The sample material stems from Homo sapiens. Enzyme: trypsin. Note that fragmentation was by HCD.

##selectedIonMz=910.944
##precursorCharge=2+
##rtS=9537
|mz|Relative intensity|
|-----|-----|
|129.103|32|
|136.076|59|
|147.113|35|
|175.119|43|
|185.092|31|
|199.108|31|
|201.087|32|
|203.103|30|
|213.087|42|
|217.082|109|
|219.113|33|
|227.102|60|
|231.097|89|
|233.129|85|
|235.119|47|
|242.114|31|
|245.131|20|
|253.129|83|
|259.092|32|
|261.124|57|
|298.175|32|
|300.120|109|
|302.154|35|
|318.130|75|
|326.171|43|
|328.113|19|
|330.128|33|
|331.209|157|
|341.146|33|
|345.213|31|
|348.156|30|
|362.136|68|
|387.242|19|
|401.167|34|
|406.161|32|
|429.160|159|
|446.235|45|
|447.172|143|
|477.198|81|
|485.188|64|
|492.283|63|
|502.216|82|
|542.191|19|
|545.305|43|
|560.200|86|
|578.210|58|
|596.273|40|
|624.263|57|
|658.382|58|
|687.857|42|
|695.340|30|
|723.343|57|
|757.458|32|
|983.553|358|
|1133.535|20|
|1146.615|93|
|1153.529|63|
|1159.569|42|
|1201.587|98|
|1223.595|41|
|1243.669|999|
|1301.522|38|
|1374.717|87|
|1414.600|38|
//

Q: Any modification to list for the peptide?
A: No, nothing to report.

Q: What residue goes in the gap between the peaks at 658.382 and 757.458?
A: A difference of 99.076 is observed; it matches valine (V), residue mass 99.068.

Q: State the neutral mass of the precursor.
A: Result 1819.873 Da; calc: (m/z − 1.00728) × 2.

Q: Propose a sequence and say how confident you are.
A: TDTEMPYPEVIVDVGR 99%

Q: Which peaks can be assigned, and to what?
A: y1 at 175.119; y3 at 331.209; y4 at 446.235; y5 at 545.305; y6 at 658.382; y7 at 757.458; y9 at 983.553; y9++ at 492.283; y10 at 1146.615; y11 at 1243.669; y12 at 1374.717; y12++ at 687.857; b2 at 217.082; b3 at 318.130; b4 at 447.172; b5 at 578.210; b3-H2O at 300.120; b4-H2O at 429.160; b5-H2O at 560.200; internal PE-CO at 199.108; internal TE-CO at 203.103; internal TE-H2O at 213.087; internal PE at 227.102; internal TE at 231.097; internal PY-CO at 233.129; internal PY at 261.124; internal PEV at 326.171; internal TEM at 362.136; immonium Y at 136.076